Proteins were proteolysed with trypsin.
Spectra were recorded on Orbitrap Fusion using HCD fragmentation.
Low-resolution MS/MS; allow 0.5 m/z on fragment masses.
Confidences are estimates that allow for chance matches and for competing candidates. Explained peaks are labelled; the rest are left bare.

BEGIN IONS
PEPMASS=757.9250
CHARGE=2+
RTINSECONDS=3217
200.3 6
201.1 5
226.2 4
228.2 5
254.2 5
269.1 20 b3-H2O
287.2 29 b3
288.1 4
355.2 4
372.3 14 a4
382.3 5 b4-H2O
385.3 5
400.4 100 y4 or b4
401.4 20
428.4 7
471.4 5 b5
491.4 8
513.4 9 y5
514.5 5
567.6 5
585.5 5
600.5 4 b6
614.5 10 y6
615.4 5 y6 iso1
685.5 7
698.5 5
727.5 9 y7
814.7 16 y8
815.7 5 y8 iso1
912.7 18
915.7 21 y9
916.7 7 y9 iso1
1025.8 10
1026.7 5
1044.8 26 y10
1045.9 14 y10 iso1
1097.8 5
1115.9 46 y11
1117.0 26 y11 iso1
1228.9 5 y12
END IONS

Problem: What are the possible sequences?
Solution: ATNIAETSLTIPGVK [0.99]

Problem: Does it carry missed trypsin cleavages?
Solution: Missed sites: 0.

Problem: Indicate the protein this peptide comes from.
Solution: ATP-dependent RNA helicase DEAH11, chloroplastic (At4g01020, P0CE10), residues 576 to 590 (not unique: other genes encoding it, 7).

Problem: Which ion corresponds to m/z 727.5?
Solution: At m/z 727.5: y7, corresponding to the last 7 residues (LTIPGVK), charge 1+.